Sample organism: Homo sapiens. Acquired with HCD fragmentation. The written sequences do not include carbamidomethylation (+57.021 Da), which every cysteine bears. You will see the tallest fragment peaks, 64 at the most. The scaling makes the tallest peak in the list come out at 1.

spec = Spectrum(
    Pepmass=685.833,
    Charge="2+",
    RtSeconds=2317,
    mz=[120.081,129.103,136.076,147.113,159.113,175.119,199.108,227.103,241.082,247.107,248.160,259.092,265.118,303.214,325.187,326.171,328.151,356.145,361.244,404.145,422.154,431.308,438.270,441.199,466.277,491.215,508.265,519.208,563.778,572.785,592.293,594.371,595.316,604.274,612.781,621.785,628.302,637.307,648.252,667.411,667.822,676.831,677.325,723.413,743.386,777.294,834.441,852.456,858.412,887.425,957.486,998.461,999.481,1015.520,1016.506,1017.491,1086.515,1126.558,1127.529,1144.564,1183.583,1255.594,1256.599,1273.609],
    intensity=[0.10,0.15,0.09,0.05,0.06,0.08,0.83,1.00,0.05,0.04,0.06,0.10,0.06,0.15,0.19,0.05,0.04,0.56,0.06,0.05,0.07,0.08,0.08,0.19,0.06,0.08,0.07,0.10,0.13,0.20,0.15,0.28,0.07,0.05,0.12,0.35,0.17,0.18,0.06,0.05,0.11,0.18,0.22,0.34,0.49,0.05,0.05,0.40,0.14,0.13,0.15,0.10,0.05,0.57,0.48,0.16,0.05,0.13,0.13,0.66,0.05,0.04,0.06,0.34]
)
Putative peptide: PEEYEEYKRK
Probability: 99%
Could also be: none found
Modified residues: none; Matched intensity: 68%; Cleavages seen: 9 of 9; Protein: Protein FAM221A (FAM221A, A4D161); Taxon: Homo sapiens
Peak assignments: 147.113 is y1, 303.214 is y2, 431.308 is y3, 594.371 is y4, 723.413 is y5, 852.456 is y6, 1015.520 is y7, 508.265 is y7++, 1144.564 is y8, 572.785 is y8++, 1273.609 is y9, 637.307 is y9++, 227.103 is b2, 356.145 is b3, 519.208 is b4, 648.252 is b5, 777.294 is b6, 612.781 is b9++, 129.103 is y1-H2O, 834.441 is y6-H2O, 1126.558 is y8-H2O, 1127.529 is y8-NH3, 563.778 is y8-H2O++, 1255.594 is y9-H2O, 628.302 is y9-H2O++, 199.108 is a2, 328.151 is a3, 491.215 is a4, 676.831 is prec-H2O++, 677.325 is prec-NH3++, 241.082 is int(EE-H2O), 259.092 is int(EE), 404.145 is int(EEY-H2O), 422.154 is int(EEY), 136.076 is imm(Y), 1256.599 is y9-H2O 13C